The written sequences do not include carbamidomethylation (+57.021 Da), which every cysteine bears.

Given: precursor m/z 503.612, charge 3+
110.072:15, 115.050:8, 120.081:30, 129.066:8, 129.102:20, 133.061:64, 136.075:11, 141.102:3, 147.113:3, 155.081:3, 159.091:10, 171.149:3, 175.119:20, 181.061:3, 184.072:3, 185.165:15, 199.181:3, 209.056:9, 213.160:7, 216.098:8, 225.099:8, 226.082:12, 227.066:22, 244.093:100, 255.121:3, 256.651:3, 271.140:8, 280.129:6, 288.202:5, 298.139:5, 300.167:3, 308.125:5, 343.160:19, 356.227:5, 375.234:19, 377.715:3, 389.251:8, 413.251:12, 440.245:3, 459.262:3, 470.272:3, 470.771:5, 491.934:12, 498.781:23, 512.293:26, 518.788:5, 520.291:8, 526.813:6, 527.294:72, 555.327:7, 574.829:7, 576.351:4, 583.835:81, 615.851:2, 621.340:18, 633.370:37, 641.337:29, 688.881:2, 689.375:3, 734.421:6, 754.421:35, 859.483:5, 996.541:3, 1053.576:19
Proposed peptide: DQVLGK[+114.0429]LEHSLR, probability 0.99
Formula: C64H109N21O21 | Matched intensity: 66% | Backbone bonds with an ion: 10 of 11 | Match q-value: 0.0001 | Neutral mass: 1507.814 Da | Residues whose order the peaks leave open: D1-Q2
Fragment ions:
110.072:15 "Imm-H", 115.050:8 "n/a", 120.081:30 "n/a", 129.066:8 "n/a", 129.102:20 "n/a", 133.061:64 "n/a", 136.075:11 "n/a", 141.102:3 "n/a", 147.113:3 "n/a", 155.081:3 "n/a", 159.091:10 "n/a", 171.149:3 "n/a", 175.119:20 "y1", 181.061:3 "n/a", 184.072:3 "n/a", 185.165:15 "int. VL-CO", 199.181:3 "n/a", 209.056:9 "n/a", 213.160:7 "int. VL", 216.098:8 "a2", 225.099:8 "int. HS", 226.082:12 "b2-H2O", 227.066:22 "b2-NH3", 244.093:100 "b2", 255.121:3 "n/a", 256.651:3 "y4++", 271.140:8 "n/a", 280.129:6 "n/a", 288.202:5 "y2", 298.139:5 "n/a", 300.167:3 "int. GK[+114.0429]", 308.125:5 "n/a", 343.160:19 "b3", 356.227:5 "int. K[+114.0429]L", 375.234:19 "y3", 377.715:3 "y6++", 389.251:8 "n/a", 413.251:12 "int. LGK[+114.0429]", 440.245:3 "n/a", 459.262:3 "n/a", 470.272:3 "n/a", 470.771:5 "n/a", 491.934:12 "n/a", 498.781:23 "y7++", 512.293:26 "y4", 518.788:5 "n/a", 520.291:8 "n/a", 526.813:6 "n/a", 527.294:72 "y8++", 555.327:7 "n/a", 574.829:7 "y9-H2O++", 576.351:4 "n/a", 583.835:81 "y9++", 615.851:2 "n/a", 621.340:18 "n/a", 633.370:37 "y10++", 641.337:29 "y5", 688.881:2 "y11-NH3++", 689.375:3 "n/a", 734.421:6 "n/a", 754.421:35 "y6", 859.483:5 "n/a", 996.541:3 "n/a", 1053.576:19 "y8"

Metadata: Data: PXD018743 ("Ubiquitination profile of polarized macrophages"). Species sampled: Mus musculus. For digestion, trypsin was used. Measured on Q Exactive (HCD).